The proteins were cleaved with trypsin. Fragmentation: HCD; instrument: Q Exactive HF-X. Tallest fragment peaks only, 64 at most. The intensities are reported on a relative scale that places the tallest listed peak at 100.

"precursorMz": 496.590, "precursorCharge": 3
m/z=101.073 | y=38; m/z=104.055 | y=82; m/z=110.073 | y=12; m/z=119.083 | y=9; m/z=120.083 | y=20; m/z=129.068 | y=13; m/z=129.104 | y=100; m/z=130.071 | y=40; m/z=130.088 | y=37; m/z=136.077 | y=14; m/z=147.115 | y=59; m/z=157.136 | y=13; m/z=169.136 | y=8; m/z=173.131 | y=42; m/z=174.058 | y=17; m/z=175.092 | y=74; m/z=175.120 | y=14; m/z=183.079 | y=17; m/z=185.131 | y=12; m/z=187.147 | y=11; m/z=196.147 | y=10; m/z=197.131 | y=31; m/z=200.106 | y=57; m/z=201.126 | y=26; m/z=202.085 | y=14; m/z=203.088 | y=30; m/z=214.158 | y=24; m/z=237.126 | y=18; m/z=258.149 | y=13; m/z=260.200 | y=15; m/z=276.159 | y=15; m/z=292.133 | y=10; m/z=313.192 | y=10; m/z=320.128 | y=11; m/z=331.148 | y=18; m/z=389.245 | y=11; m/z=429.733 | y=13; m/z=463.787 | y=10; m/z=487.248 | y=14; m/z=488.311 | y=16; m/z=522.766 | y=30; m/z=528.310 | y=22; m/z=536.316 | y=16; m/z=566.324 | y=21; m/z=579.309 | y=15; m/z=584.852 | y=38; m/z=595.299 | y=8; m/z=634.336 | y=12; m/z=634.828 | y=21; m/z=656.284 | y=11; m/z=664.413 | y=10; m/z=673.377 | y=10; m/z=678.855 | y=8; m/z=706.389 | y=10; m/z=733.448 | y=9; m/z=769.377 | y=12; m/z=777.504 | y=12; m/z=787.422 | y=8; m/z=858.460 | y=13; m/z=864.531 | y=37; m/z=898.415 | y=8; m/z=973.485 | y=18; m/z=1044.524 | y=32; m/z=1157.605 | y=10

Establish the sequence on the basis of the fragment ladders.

The uncharged mass of the precursor at m/z 496.590 (3+) is 1486.748 Da.

Starting from water plus a proton (19.018), the y series reads from the C-terminus:
y1 147.115: +128.097 = K
y2 276.159: +129.044 = E
y3 389.245: +113.086 = L/I
y4 536.316: +147.071 = F
y5 673.377: +137.061 = H
y6 787.422: +114.045 = N
y7 858.460: +71.038 = A
y8 973.485: +115.025 = D
y9 1044.524: +71.039 = A
y10 1157.605: +113.081 = L/I
The last y ion falls 330.15 short of MH+, which corresponds to residues not identified by this step

Reading the b ions from the N-terminus, with a proton (1.007) as the start:
b2 203.088: +202.081 = possibly A + M, or T + T
b3 331.148: +128.060 = Q

Result: {202.081}QLADANHFLEK, incomplete where a mass is shown. L is written for L/I.

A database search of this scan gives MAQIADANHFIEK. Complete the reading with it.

MA accounts for the 202.081 gap (calc. 202.078).
Total: 1486.724 Da calculated, 1486.748 Da from the precursor.

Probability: 99%
Fragment annotation: 147.115 y1, 276.159 y2, 389.245 y3, 536.316 y4, 673.377 y5, 787.422 y6, 858.460 y7, 429.733 y7^2, 973.485 y8, 487.248 y8^2, 1044.524 y9, 522.766 y9^2, 1157.605 y10, 579.309 y10^2, 678.855 y12^2, 203.088 b2, 331.148 b3, 129.104 y1-H2O, 130.088 y1-NH3, 258.149 y2-H2O, 130.071 y2-NH3^2, 634.336 y11-H2O^2, 634.828 y11-NH3^2, 175.092 a2, 157.136 int(IA-CO), 185.131 int(IA), 200.106 int(AQ), 313.192 int(AQI), 101.073 imm Q, 104.055 imm M, 110.073 imm H, 120.083 imm F